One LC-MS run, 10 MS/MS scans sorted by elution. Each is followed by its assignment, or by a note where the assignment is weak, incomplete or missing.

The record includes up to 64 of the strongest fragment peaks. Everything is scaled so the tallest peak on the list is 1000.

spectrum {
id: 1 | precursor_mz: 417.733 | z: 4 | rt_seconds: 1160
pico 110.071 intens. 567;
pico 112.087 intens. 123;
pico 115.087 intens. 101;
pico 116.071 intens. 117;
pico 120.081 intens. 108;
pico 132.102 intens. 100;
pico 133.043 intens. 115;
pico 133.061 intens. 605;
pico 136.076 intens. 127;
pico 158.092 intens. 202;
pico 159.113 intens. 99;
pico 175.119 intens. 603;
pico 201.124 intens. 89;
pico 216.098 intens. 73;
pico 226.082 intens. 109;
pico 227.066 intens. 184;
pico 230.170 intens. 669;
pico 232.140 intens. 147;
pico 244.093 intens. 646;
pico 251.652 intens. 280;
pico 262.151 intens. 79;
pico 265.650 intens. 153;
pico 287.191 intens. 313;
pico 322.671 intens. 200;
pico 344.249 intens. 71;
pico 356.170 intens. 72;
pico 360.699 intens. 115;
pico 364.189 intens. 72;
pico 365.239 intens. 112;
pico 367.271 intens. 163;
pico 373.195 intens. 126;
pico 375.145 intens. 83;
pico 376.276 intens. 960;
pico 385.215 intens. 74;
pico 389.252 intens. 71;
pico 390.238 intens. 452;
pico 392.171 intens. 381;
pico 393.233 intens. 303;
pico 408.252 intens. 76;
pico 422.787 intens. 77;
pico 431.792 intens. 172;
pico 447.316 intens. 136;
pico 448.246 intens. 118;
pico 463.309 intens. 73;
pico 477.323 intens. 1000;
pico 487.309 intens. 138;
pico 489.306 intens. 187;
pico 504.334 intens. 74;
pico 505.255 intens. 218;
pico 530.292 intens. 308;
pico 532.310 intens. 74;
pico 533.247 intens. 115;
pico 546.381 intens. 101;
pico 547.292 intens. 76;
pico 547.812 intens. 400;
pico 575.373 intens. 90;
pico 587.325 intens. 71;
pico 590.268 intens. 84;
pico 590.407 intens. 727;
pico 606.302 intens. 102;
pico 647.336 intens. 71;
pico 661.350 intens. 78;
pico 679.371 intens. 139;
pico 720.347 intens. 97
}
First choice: RFNDGTDEK(tmt)K(tmt)
Conf.: 0.90
Explained peaks: 112.087 imm(R-NH3); 120.081 imm(F); 230.170 tag ion; 367.271 y2²⁺; 376.276 y1; 422.787 y3-H2O²⁺; 431.792 y3²⁺; 489.306 y4²⁺; 505.255 a4; 533.247 b4; 590.268 b5

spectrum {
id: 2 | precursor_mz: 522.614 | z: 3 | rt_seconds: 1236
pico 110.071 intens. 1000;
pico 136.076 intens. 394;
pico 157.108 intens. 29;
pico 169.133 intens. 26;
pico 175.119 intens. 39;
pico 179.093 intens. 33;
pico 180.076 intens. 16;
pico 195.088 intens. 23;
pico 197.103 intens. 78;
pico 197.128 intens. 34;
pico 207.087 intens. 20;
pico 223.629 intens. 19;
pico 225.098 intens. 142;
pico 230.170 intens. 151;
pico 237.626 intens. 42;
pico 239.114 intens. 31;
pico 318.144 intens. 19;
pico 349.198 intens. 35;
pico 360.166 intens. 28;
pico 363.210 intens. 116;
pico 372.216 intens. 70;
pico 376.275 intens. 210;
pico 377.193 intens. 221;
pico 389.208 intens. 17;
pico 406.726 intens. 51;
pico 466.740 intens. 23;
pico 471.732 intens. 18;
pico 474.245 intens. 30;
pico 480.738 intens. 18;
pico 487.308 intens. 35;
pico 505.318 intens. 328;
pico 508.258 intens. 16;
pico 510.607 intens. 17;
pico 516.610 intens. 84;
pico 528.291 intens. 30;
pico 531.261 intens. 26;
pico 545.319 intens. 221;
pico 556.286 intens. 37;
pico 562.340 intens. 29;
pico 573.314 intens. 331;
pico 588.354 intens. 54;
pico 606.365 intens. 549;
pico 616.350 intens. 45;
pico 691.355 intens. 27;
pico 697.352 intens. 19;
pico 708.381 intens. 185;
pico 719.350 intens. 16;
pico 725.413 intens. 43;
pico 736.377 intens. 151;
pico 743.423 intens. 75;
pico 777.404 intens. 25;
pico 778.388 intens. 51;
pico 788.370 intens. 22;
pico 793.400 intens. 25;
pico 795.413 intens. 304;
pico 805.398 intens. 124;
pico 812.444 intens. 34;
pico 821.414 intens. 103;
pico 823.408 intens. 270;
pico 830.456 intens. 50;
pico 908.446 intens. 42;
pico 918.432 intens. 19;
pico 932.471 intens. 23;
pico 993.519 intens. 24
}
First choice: RGYPVYSHTEK(tmt)
Conf.: 0.99
Explained peaks: 110.071 imm(H); 136.076 imm(Y); 169.133 int PV-CO; 197.103 b2-NH3; 197.128 int PV; 207.087 int SH-H2O; 225.098 int SH; 230.170 tag ion; 237.626 b4²⁺; 239.114 int HT; 318.144 int GYP; 349.198 a3; 360.166 b3-NH3; 363.210 y4-H2O²⁺; 372.216 y4²⁺; 376.275 y1; 377.193 b3; 406.726 y5-H2O²⁺; 471.732 b8-H2O²⁺; 474.245 b4; 480.738 b8²⁺; 487.308 y2-H2O; 505.318 y2; 516.610 p-H2O³⁺; 531.261 b9²⁺; 545.319 a5; 556.286 b5-NH3; 573.314 b5; 588.354 y3-H2O; 606.365 y3; 708.381 a6; 719.350 b6-NH3; 725.413 y4-H2O; 736.377 b6; 743.423 y4; 795.413 a7; 805.398 b7-H2O; 812.444 y5-H2O; 823.408 b7; 830.456 y5; 993.519 y6

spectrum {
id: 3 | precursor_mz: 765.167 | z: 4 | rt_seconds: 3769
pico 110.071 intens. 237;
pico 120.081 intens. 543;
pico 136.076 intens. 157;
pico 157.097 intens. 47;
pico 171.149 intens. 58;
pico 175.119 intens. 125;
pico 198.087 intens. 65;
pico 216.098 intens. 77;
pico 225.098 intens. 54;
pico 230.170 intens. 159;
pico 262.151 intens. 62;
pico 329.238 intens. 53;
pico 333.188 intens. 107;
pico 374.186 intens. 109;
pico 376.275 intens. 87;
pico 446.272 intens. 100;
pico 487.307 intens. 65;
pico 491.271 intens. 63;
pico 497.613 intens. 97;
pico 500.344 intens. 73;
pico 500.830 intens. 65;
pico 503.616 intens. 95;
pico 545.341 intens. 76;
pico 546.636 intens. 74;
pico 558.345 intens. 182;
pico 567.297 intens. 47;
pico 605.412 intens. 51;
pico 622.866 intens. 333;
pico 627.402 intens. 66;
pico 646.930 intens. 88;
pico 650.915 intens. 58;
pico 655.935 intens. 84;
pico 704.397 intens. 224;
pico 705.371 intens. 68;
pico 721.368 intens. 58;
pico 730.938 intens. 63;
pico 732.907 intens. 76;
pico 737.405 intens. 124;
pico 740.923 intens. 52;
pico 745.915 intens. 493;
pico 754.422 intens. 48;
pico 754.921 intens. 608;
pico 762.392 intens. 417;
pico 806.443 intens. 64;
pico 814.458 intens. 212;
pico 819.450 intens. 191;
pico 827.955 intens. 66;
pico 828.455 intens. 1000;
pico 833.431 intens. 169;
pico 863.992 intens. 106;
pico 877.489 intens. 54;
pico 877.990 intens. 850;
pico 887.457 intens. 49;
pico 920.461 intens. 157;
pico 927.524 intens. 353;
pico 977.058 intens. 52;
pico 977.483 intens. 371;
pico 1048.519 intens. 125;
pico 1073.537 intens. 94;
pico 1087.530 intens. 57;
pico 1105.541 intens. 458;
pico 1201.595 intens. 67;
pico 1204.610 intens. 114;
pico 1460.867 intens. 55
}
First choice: (tmt)-VASVGK(tmt)DEYTFVVVGAGSAGC(cam)VLASR
Conf.: 0.99
Explained peaks: 120.081 imm(F); 136.076 imm(Y); 157.097 int VG; 175.119 y1; 198.087 int AGS-H2O; 216.098 int AGS; 230.170 tag ion; 262.151 y2; 329.238 b1; 333.188 y3; 446.272 y4; 487.307 b3; 500.830 b6²⁺; 545.341 y5; 558.345 b7²⁺; 622.866 b8²⁺; 704.397 b9²⁺; 705.371 y6; 745.915 b10-H2O²⁺; 754.921 b10²⁺; 762.392 y7; 819.450 b11-H2O²⁺; 828.455 b11²⁺; 833.431 y8; 877.990 b12²⁺; 920.461 y9; 927.524 b13²⁺; 977.058 b14²⁺; 977.483 y10; 1048.519 y11; 1087.530 y12-H2O; 1105.541 y12; 1204.610 y13

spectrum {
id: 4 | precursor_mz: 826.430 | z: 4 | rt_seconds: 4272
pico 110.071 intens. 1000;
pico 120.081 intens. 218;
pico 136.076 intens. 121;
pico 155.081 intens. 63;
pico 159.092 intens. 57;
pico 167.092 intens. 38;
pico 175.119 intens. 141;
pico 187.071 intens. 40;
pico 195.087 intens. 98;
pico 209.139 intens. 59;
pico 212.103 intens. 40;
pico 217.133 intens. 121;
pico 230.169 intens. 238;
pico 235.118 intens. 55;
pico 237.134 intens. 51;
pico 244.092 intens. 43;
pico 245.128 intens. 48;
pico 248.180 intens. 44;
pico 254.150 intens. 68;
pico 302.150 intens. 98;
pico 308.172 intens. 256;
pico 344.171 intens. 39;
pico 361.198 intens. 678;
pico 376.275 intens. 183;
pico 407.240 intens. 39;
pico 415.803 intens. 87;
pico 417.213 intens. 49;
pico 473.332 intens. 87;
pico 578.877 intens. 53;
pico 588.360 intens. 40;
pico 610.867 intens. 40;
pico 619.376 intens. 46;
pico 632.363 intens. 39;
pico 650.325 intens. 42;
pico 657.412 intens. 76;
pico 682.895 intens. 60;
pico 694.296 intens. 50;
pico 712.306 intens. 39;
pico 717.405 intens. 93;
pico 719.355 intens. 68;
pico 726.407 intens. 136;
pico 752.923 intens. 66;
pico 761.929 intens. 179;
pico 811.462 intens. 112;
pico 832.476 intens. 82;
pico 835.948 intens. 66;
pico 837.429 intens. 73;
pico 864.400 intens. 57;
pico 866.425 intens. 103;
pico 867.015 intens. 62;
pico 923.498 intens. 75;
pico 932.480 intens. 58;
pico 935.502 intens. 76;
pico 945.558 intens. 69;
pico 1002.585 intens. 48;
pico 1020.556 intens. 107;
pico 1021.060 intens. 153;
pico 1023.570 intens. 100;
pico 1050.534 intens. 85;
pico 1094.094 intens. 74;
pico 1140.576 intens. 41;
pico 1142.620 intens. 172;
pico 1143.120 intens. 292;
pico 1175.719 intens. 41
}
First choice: LGHVDQMTHPFGLTVFK(tmt)DNVFLTDWR
Conf.: 0.90
Explained peaks: 110.071 imm(H); 120.081 imm(F); 159.092 imm(W); 167.092 int GH-CO; 175.119 y1; 195.087 int GH; 209.139 int HV-CO; 217.133 int PF-CO; 230.169 tag ion; 235.118 int HP; 237.134 int HV; 244.092 int DQ; 245.128 int PF; 302.150 int PFG; 308.172 b3; 344.171 y2-NH3; 361.198 y2; 407.240 b4; 650.325 b6; 837.429 y6; 864.400 b8-H2O; 935.502 y13²⁺; 1020.556 y15²⁺; 1021.060 y15²⁺+i; 1050.534 y8; 1094.094 y16²⁺; 1142.620 y17²⁺; 1143.120 y17²⁺+i

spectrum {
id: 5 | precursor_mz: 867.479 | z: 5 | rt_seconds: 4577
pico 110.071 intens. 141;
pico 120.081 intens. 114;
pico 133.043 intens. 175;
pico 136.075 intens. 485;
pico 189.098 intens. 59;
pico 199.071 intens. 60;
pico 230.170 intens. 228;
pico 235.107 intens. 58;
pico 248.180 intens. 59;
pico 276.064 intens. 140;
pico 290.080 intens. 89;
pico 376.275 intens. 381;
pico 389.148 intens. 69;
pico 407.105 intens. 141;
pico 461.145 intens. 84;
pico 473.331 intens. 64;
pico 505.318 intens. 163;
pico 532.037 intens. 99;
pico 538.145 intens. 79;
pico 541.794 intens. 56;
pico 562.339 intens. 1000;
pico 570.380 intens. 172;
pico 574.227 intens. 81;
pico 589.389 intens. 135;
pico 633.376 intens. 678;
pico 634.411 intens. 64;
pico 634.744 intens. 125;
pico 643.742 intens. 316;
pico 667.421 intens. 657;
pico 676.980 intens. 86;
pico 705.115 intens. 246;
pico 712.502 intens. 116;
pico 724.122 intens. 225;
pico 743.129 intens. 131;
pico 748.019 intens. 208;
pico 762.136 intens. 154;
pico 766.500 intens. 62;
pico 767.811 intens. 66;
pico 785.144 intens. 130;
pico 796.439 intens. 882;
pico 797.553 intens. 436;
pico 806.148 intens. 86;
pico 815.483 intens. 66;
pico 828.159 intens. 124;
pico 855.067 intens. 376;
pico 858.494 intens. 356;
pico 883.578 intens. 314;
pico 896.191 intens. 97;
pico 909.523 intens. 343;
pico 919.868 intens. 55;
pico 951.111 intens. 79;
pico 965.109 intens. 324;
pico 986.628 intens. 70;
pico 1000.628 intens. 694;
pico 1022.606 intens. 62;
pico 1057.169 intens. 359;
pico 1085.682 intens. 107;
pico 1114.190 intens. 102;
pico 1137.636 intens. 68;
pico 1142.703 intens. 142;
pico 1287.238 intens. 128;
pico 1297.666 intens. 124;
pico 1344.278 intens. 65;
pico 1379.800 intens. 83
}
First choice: (tmt)-VK(tmt)K(tmt)PVIAAVN(deam)GYALGGGC(cam)ELAM(ox)MC(cam)DIIYAGEK(tmt) isolated at M+1
Conf.: 0.90
Explained peaks: 133.043 imm(C(cam)); 136.075 imm(Y); 230.170 tag ion; 235.107 int YA; 276.064 int C(cam)D; 290.080 int C(cam)E; 376.275 y1; 389.148 int C(cam)DI; 407.105 int MC(cam)D; 505.318 y2; 532.037 b9³⁺; 562.339 y3; 570.380 b10³⁺; 589.389 b11³⁺; 633.376 y4; 643.742 b12³⁺; 667.421 b13³⁺; 676.980 b6²⁺; 705.115 b14³⁺; 712.502 b7²⁺; 724.122 b15³⁺; 743.129 b16³⁺; 748.019 b8²⁺; 762.136 b17³⁺; 796.439 y5; 797.553 b9²⁺; 815.483 b18³⁺; 855.067 b10²⁺; 858.494 b19³⁺; 883.578 b11²⁺; 896.191 b20³⁺; 909.523 y6; 919.868 b21³⁺; 965.109 b12²⁺; 1000.628 b13²⁺; 1022.606 y7; 1057.169 b14²⁺; 1085.682 b15²⁺; 1114.190 b16²⁺; 1137.636 y8; 1142.703 b17²⁺; 1287.238 b19²⁺; 1297.666 y9

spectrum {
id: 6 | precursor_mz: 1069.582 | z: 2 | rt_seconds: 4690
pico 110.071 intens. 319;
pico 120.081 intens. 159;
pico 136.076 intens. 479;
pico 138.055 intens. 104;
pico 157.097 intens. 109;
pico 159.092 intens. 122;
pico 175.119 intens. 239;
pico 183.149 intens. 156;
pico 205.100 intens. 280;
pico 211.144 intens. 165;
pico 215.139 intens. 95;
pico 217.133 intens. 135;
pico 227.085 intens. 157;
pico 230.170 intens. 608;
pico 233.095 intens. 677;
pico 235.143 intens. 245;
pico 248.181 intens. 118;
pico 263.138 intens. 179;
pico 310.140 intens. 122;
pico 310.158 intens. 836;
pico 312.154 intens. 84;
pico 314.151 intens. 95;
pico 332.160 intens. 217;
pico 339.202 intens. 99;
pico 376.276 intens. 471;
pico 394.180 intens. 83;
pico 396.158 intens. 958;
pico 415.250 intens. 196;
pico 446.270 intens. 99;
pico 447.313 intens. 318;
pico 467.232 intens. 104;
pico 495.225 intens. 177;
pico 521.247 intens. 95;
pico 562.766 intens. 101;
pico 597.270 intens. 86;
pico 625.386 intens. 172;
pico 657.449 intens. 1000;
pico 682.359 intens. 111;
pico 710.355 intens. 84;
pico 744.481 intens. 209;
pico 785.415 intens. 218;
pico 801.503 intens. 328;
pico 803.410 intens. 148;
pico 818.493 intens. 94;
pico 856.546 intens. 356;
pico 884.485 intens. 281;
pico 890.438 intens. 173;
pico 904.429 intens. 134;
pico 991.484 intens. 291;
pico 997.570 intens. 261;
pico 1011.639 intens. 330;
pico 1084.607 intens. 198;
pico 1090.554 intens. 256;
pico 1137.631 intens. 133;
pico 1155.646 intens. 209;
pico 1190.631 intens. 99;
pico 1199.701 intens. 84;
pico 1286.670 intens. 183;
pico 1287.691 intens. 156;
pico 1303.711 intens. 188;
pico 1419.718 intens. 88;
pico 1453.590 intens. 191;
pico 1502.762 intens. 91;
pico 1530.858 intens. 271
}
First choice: TMYVIPFSMGPLGSPLAK(tmt)
Conf.: 0.99
Explained peaks: 120.081 imm(F); 136.076 imm(Y); 205.100 a2; 230.170 tag ion; 233.095 b2; 314.151 int PFS-H2O; 332.160 int PFS; 376.276 y1; 394.180 int MYV; 396.158 b3; 447.313 y2; 467.232 a4; 495.225 b4; 657.449 y4; 744.481 y5; 801.503 y6; 1011.639 y8; 1199.701 y10; 1530.858 y13

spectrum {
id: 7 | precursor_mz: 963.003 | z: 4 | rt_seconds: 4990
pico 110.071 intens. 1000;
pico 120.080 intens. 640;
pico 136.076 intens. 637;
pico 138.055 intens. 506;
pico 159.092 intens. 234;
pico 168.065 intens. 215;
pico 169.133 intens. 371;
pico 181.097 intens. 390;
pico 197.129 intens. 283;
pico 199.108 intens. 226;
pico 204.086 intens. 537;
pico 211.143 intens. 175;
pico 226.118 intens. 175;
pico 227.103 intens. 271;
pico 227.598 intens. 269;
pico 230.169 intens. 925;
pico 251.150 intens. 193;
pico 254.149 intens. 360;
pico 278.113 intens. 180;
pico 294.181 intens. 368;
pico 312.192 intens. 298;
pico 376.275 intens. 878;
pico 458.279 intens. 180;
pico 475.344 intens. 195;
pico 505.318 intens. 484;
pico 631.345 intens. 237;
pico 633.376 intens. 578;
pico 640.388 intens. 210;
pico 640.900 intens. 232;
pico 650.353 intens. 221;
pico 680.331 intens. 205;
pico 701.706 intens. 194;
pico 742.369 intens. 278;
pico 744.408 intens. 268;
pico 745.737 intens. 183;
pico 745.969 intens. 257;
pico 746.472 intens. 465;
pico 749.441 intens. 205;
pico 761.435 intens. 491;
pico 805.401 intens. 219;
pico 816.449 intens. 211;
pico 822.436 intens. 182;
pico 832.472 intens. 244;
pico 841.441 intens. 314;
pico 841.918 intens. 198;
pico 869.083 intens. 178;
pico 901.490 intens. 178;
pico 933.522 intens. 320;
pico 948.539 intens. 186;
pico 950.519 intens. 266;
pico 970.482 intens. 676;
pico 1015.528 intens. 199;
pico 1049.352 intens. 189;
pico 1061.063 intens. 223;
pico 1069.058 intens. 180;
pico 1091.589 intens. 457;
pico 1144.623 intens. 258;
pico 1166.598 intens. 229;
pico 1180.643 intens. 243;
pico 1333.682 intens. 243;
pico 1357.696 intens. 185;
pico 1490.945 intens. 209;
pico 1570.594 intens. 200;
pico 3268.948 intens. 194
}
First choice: LHMVNFVEPVGLNYSMFIPTLLNQGTTAQQEK(tmt)
Conf.: 0.90
Explained peaks: 110.071 imm(H); 120.080 imm(F); 136.076 imm(Y); 169.133 int PV-CO; 181.097 int PT-H2O; 197.129 int PV; 199.108 int PT; 211.143 int IP; 227.103 int EP; 230.169 tag ion; 251.150 b2; 254.149 int PVG; 278.113 int NY; 294.181 int IPT-H2O; 312.192 int IPT; 376.275 y1; 505.318 y2; 633.376 y3; 742.369 b6; 744.408 y4-NH3; 761.435 y4; 822.436 y13-NH3²⁺; 832.472 y5; 841.441 b7; 841.918 b15-H2O²⁺; 933.522 y6; 970.482 b8; 1091.589 y8; 1166.598 b10; 1333.682 y10

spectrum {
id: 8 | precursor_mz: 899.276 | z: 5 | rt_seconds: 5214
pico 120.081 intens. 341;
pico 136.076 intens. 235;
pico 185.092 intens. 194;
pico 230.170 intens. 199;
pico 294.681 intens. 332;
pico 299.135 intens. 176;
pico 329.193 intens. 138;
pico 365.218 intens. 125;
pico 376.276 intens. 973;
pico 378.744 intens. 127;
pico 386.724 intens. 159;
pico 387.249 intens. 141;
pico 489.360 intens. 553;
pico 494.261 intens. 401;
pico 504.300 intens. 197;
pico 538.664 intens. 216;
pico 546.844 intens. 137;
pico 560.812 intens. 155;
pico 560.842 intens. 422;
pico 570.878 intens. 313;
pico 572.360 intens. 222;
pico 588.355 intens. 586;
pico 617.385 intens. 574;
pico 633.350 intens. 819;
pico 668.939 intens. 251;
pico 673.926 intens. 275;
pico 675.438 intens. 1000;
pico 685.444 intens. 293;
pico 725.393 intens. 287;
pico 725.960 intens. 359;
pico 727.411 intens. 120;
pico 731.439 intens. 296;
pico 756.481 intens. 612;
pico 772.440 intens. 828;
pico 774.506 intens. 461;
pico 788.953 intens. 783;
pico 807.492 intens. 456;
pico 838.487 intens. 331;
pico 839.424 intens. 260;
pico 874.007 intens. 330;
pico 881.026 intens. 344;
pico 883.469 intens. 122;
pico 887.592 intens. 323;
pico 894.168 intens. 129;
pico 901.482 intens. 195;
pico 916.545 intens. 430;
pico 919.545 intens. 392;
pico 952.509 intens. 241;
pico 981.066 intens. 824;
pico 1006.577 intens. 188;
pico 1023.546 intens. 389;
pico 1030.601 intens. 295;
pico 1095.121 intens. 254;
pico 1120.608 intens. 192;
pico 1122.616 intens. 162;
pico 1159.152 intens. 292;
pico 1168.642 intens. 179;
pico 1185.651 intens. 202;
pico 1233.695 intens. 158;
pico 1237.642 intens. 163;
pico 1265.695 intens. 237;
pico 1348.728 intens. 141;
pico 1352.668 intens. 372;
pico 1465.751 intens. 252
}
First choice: (tmt)-LVLNK(tmt)NPVNYFAEVEQMAFDPSNM(ox)PPGIEPSPDK(tmt) isolated at M+1
Conf.: 0.50
Other contenders: (tmt)-LVLNK(tmt)NPVNYFAEVEQM(ox)AFDPSNMPPGIEPSPDK(tmt) isolated at M+1, probability 0.35
Explained peaks, assuming the first: 120.081 imm(F); 136.076 imm(Y); 185.092 int PS; 230.170 tag ion; 294.681 y3²⁺; 299.135 int PSN; 329.193 y4-H2O²⁺; 365.218 int PPGI; 376.276 y1; 386.724 y5²⁺; 494.261 int PPGIE; 570.878 b6²⁺; 588.355 y3; 633.350 y10²⁺; 668.939 b8²⁺; 725.960 b9²⁺; 772.440 y5; 807.492 b10²⁺; 881.026 b11²⁺; 883.469 y6-H2O; 901.482 y6; 916.545 b12²⁺; 981.066 b13²⁺; 1030.601 b14²⁺; 1095.121 b15²⁺; 1159.152 b16²⁺; 1168.642 y9; 1265.695 y10; 1348.728 y11-CH4SO

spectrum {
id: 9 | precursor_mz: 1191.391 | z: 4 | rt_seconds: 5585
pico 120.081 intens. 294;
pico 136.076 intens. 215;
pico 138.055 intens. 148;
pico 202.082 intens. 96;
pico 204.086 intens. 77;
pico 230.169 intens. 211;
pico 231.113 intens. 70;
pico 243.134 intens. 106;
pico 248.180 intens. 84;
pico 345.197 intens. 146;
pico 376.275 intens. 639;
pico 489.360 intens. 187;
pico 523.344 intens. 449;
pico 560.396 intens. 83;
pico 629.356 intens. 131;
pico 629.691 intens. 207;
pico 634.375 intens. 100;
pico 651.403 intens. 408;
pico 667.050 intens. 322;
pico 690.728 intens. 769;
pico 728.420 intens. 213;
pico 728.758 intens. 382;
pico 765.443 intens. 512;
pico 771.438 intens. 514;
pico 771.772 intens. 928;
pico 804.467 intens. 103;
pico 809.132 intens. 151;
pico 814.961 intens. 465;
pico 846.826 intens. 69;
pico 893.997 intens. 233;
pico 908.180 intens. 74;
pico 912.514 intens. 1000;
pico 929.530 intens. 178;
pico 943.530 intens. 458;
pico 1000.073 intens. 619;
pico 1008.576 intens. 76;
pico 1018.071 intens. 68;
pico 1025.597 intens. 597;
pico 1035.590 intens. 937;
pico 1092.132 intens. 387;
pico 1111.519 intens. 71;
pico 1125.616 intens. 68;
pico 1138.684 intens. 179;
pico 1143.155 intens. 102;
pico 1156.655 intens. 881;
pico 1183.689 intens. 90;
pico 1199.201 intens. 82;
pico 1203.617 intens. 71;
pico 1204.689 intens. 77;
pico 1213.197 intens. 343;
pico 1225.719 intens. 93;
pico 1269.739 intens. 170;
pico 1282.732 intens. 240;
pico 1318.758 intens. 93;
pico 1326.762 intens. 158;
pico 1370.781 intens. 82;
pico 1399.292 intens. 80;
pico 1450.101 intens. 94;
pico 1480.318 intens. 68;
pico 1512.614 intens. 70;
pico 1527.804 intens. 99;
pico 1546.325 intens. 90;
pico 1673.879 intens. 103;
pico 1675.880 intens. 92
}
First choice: (tmt)-DVGRK(tmt)PPTFGDASVIALELLNSGYEFDEGSIIFNQFK(tmt) isolated at M+1
Conf.: 0.99
Explained peaks: 120.081 imm(F); 136.076 imm(Y); 202.082 int NS; 230.169 tag ion; 243.134 int LE; 345.197 b1; 376.275 y1; 523.344 y2; 629.356 b14³⁺; 629.691 b14³⁺+i; 634.375 y3-NH3; 651.403 y3; 667.050 b15³⁺; 690.728 b16³⁺; 728.420 b17³⁺; 728.758 b17³⁺+i; 765.443 y4; 771.438 b18³⁺; 771.772 b18³⁺+i; 809.132 b19³⁺; 814.961 b11²⁺; 846.826 b20³⁺; 893.997 b13²⁺; 912.514 y5; 943.530 b14²⁺; 1000.073 b15²⁺; 1008.576 y6-NH3; 1025.597 y6; 1035.590 b16²⁺; 1092.132 b17²⁺; 1138.684 y7; 1156.655 b18²⁺; 1204.689 b19-NH3²⁺; 1213.197 b19²⁺; 1225.719 y8; 1269.739 b20²⁺; 1282.732 y9; 1326.762 b21²⁺; 1480.318 b24²⁺; 1673.879 y12; 1675.880 b27²⁺

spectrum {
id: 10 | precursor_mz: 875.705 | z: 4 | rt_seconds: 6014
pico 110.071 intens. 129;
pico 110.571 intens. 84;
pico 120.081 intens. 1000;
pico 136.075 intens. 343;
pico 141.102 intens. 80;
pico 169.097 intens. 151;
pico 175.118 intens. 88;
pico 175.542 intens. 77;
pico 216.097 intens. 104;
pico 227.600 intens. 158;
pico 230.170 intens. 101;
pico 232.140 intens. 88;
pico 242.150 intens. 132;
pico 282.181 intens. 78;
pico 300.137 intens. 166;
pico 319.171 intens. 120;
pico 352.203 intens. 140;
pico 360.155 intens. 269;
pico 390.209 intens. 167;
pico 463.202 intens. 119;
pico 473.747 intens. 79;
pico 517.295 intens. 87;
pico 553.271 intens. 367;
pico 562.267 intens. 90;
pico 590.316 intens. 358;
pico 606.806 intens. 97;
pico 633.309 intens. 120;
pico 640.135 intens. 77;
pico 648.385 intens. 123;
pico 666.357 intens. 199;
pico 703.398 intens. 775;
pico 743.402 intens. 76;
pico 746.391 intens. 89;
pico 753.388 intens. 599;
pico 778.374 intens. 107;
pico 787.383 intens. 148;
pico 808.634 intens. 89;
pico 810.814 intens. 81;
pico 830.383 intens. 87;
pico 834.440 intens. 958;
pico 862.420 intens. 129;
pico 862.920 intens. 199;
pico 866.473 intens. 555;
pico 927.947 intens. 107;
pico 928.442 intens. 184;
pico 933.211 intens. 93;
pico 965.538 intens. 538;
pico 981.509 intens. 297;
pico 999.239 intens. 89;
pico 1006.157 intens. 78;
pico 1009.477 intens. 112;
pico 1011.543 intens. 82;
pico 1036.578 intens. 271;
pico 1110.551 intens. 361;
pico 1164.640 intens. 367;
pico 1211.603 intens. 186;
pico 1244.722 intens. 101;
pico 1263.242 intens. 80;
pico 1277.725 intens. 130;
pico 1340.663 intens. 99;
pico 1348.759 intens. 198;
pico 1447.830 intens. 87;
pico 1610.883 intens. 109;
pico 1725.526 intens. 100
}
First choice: (tmt)-MTQIMFETFNVPAM(ox)YVAIQAVLSLYASGR isolated at M+3
Conf.: 0.95
Explained peaks: 120.081 imm(F); 136.075 imm(Y); 141.102 int PA-CO; 169.097 int PA; 175.118 y1; 216.097 int ASG; 230.170 tag ion; 232.140 y2; 242.150 int QI; 319.171 y3; 390.209 y4; 553.271 y5; 590.316 b3; 666.357 y6; 703.398 b4; 753.388 y7; 834.440 b5; 866.473 y8; 965.538 y9; 981.509 b6; 1036.578 y10; 1110.551 b7; 1164.640 y11; 1211.603 b8; 1277.725 y12; 1340.663 b9-H2O; 1348.759 y13; 1447.830 y14; 1610.883 y15

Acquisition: Species sampled: Mus musculus. Experimental condition: strain: C57BL/6N; sex: male and female mixed in TMT set. For digestion, trypsin was used. Spectra from Orbitrap Exploris 240, fragmentation method HCD.